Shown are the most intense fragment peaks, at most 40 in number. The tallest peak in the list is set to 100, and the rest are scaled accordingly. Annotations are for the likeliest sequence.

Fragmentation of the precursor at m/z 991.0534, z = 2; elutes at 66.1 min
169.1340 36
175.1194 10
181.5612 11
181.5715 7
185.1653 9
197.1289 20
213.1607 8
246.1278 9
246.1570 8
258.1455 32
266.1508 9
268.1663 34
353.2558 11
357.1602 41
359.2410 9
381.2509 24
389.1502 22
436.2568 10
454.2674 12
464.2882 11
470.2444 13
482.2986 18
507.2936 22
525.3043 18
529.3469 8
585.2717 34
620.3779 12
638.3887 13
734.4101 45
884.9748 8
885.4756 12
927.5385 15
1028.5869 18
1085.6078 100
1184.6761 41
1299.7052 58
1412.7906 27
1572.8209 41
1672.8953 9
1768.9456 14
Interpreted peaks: 1085.6078 -> y9, 1299.7052 -> y11, 1572.8209 -> y13, 1184.6761 -> y10, 357.1602 -> internal PVC[Carbamidomethyl], 169.1340 -> internal PV-CO, 585.2717 -> internal PVC[Carbamidomethyl]LD, 258.1455 -> internal VGT, 1412.7906 -> y12, 389.1502 -> internal C[Carbamidomethyl]LD, 197.1289 -> internal PV, 1028.5869 -> y8, 927.5385 -> y7, 1768.9456 -> y15, 470.2444 -> internal LPVC[Carbamidomethyl], 885.4756 -> y15++ isotope, 175.1194 -> y1, 359.2410 -> y3, 185.1653 -> a2, 246.1570 -> y2, 213.1607 -> b2, 884.9748 -> y15++, 529.3469 -> y4
Leading candidate: VLPVC[Carbamidomethyl]LDVGTNNK[Acetyl]K[Acetyl]LAR (fairly high, 90%)
PTMs: carbamidomethylation on C5, acetylation on K13 and acetylation on K14; Chemical formula: C86H149N25O26S; Error: +4.9 ppm; Explained intensity: 68%; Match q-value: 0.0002; Neutral mass: 1980.092 Da; Stretches of unproven order: V1-L2, P3-V4, N11-K13

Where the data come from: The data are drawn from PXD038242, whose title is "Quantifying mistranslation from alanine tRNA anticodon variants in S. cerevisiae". Species of origin: Saccharomyces cerevisiae. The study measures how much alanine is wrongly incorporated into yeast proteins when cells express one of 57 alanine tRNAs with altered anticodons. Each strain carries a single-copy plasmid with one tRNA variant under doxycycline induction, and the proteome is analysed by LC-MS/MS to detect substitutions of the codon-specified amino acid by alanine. Sample details: material: cells; medium: medium lacking leucine and uracil. The enzyme used for digestion was trypsin. Mass spectrometer: Orbitrap Eclipse. Fragmentation method: HCD.